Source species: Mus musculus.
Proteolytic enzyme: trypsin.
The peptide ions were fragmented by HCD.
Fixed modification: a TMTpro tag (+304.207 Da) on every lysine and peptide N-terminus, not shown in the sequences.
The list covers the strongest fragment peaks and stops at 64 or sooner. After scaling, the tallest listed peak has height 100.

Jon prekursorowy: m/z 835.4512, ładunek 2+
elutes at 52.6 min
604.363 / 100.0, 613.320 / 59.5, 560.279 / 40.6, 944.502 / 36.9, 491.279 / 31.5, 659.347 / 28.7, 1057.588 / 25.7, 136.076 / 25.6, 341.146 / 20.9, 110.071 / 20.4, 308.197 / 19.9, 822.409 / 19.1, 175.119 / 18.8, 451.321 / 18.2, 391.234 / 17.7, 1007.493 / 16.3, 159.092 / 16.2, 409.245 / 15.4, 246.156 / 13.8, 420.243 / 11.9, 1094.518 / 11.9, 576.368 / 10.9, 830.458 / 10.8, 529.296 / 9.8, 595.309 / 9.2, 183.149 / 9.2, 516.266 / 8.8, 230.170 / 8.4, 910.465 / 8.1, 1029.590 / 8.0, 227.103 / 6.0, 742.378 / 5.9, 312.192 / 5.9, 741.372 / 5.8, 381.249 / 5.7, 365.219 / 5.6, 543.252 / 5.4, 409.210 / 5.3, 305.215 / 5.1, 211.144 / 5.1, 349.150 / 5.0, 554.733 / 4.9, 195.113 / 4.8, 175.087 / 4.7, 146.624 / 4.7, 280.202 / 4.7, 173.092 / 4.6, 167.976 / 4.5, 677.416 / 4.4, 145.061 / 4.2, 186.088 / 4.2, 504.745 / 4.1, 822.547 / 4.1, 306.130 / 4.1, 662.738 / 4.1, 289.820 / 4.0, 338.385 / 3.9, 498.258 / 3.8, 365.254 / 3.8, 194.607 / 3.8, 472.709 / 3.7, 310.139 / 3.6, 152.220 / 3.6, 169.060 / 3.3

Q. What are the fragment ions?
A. 305.215 [cleaved tag], 306.130 [y_3+], 308.197 [LPP internal], 312.192 [PLT internal], 341.146 [PEN internal], 409.245 [PPLT internal], 420.243 [b_1+], 491.279 [b_2+], 498.258 [y_5-H2O+], 516.266 [y_5+], 576.368 [a_3+], 595.309 [y_6-H2O+], 604.363 [b_3+], 613.320 [y_6+], 830.458 [b_5+], 944.502 [b_6+], 1029.590 [a_7+], 1057.588 [b_7+]

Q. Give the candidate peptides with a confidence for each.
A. DAIPENLPPLTAD (very strong, 99%)

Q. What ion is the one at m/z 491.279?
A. At m/z 491.279: b_2+, corresponding to the first 2 residues (DA), charge 1+.